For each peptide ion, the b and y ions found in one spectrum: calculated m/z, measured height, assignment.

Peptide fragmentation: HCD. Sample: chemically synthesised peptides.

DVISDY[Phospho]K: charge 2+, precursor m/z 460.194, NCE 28
147.113	10	y1
215.103	40	b2
328.187	3	b3
353.146	6	y5++
390.142	45	y2
505.169	21	y3
592.201	99	y4
705.286	100	y5

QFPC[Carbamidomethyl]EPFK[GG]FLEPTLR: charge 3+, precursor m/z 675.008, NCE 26
175.119	4	y1
243.655	5	y4++
276.134	19	b2
364.719	2	y6++
373.187	2	b3
389.251	1	y3
438.253	1	y7++
486.303	48	y4
559.322	11	y8++
574.763	1	b8++
615.346	40	y5
632.856	1	y9++
662.260	5	b5
681.382	20	y10++
728.430	30	y6
745.904	3	y11++
825.919	4	y12++
874.445	100	y13++
906.381	5	b7
947.980	2	y14++
1117.636	3	y8
1361.758	4	y10
1490.800	1	y11

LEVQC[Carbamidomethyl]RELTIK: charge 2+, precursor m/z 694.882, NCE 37
147.113	86	y1
243.134	100	b2
260.197	29	y2
342.202	7	b3
361.245	11	y3
458.221	9	b7++
474.329	6	y4
573.819	14	y9++
638.340	13	y10++
786.393	16	b6
915.435	26	b7
919.503	28	y7
1028.519	15	b8
1047.562	30	y8
1129.567	45	b9
1146.630	33	y9
1242.651	8	b10
1275.673	6	y10

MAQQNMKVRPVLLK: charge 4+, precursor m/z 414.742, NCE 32
147.113	100	y1
187.144	3	y3++
203.085	19	b2
260.197	44	y2
331.143	3	b3
361.907	3	y9+++
363.255	4	y6++
373.281	12	y3
399.922	3	y10+++
412.789	22	y7++
442.608	3	y11+++
476.837	26	y8++
485.294	6	y12+++
508.973	22	y13+++
542.357	15	y9++
569.402	12	y5
599.379	51	y10++
663.408	57	y11++
725.503	15	y6
727.437	7	y12++
824.572	26	y7
952.667	19	y8
1083.707	11	y9
1197.750	3	y10

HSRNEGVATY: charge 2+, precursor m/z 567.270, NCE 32
182.081	45	y1
225.098	5	b2
283.129	52	y2
312.646	2	b5++
341.157	30	b6++
354.166	4	y3
381.199	3	b3
390.691	72	b7++
426.210	100	b8++
455.225	3	y8++
476.733	40	b9++
495.242	4	b4
624.285	10	b5
681.306	32	b6
780.375	58	b7
851.412	71	b8
909.442	9	y8
952.460	10	b9
996.474	21	y9

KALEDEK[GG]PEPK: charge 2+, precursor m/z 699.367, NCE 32
147.113	7	y1
200.139	10	b2
244.166	100	y2
313.223	13	b3
373.208	2	y3
442.266	7	b4
470.261	49	y4
557.293	12	b5
577.788	3	b9++
599.801	4	y9++
686.336	9	b6
712.399	19	y5
841.441	18	y6
928.473	35	b7
956.468	34	y7
1025.526	2	b8
1085.511	38	y8
1154.569	54	b9
1198.595	48	y9
1269.632	43	y10

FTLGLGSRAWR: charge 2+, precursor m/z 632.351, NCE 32
175.119	100	y1
249.123	67	b2
508.293	33	y9++
558.817	33	y10++

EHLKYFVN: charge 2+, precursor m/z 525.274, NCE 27
133.061	91	y1
232.129	27	y2
267.109	100	b2
379.198	5	y3
380.193	29	b3
409.713	13	b6++
459.248	38	b7++
460.753	45	y7++
542.261	5	y4
670.356	33	y5
671.351	22	b5
783.440	75	y6
818.420	38	b6
917.488	29	b7

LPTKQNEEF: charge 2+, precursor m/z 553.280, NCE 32
166.086	60	y1
211.144	15	b2
295.129	5	y2
312.192	5	b3
406.219	6	b7++
424.171	2	y3
440.287	4	b4
470.740	8	b8++
496.738	100	y8++
568.345	4	b5
666.273	5	y5
682.388	8	b6
794.368	18	y6
811.431	25	b7
895.416	41	y7
940.473	19	b8
992.468	38	y8

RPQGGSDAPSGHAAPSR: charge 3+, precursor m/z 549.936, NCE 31
175.119	6	y1
254.161	2	b2
319.672	37	y6++
348.183	18	y7++
349.664	6	b7++
359.204	22	y3
385.183	7	b8++
391.699	6	y8++
430.241	42	y4
433.709	3	b9++
440.225	60	y9++
475.744	93	y10++
496.263	2	b5
501.278	74	y5
574.266	40	b12++
609.784	29	b13++
638.337	18	y6
645.303	15	b14++
695.358	17	y7
698.322	100	b7
737.345	3	b16++
746.350	5	y16++
769.359	67	b8
782.390	28	y8
879.443	15	y9
953.444	7	b10
1010.465	35	b11

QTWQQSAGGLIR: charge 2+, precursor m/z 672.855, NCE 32
175.119	20	y1
230.114	17	b2
288.203	8	y2
401.287	3	y3
416.193	15	b3
458.309	8	y4
465.262	1	y9++
515.330	41	y5
544.251	4	b4
558.301	3	y10++
586.367	37	y6
673.399	100	y7
801.458	99	y8
929.516	65	y9
1115.596	66	y10
1216.643	8	y11